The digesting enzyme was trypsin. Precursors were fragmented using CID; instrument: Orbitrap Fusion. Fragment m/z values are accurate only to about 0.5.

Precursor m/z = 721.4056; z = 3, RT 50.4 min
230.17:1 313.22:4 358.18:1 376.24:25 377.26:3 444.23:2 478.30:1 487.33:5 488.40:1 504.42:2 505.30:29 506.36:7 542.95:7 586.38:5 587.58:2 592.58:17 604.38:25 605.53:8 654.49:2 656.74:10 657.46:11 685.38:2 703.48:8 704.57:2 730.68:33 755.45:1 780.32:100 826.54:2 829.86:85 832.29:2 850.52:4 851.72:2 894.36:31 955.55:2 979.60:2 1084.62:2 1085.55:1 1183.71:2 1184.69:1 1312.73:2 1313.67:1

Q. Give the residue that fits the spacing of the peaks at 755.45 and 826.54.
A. The distance between the peaks is 71.09, which fits the residue mass of alanine (A), 71.04.

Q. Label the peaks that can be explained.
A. b12++ at 780.32, b13++ at 829.86, b11++ at 730.68, b14++ at 894.36, y2+ at 505.30, y3+ at 604.38, y1+ at 376.24, b9++ at 592.58, b10++ at 656.74, y3+ isotope at 605.53, y4+ at 703.48, b8++ at 542.95, y2+ isotope at 506.36, y2-H2O+ at 487.33, y3-H2O+ at 586.38, y5+ at 850.52, y1+ isotope at 377.26, b6+ at 826.54, b8+ at 1084.62, b2+ at 444.23, b4+ at 654.49, y6+ at 979.60, b9+ at 1183.71, b10+ at 1312.73, b7+ at 955.55, b9+ isotope at 1184.69, b10+ isotope at 1313.67, b5+ at 755.45, y2-H2O+ isotope at 488.40, b8+ isotope at 1085.55

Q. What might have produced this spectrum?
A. (tmt)-DVPLTAEEVEFVVEK(tmt) (99%)

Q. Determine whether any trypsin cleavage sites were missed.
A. None were missed.

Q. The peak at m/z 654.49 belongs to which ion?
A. m/z 654.49 is labelled b4+, which refers to the first 4 residues (DVPL), charge 1+.

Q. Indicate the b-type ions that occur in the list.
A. b2, b4, b5, b6, b7, b8, b9, b10, b11, b12, b13 and b14.